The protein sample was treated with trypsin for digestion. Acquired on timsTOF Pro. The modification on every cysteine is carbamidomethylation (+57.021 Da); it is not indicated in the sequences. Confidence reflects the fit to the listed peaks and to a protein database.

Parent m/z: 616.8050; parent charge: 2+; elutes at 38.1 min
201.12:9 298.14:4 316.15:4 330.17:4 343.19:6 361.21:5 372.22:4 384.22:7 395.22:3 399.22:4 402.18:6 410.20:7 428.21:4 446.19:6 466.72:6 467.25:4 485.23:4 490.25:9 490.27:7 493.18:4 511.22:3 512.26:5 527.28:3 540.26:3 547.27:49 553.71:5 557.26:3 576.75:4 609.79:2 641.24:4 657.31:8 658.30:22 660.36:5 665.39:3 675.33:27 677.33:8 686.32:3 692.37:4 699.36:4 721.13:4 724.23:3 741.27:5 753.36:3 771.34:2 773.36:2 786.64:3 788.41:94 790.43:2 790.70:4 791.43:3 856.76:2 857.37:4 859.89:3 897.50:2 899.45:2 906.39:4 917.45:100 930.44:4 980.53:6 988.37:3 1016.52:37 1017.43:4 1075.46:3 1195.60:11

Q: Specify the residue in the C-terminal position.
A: That is lysine (K).

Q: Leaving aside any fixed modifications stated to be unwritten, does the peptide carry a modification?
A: None.

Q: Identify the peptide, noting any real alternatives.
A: DTVEIQGEVDK
Chance of being right: 0.99

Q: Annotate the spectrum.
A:
- 361.21: y3
- 490.25: y4
- 547.27: y5
- 675.33: y6
- 788.41: y7
- 917.45: y8
- 1016.52: y9
- 316.15: b3
- 343.19: y3-H2O
- 657.31: y6-H2O
- 658.30: y6-NH3
- 899.45: y8-H2O
- 298.14: b3-H2O
- 540.26: b5-H2O
- 201.12: int TV

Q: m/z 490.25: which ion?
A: That peak, m/z 490.25, is y4: the last 4 residues (EVDK), charge 1+.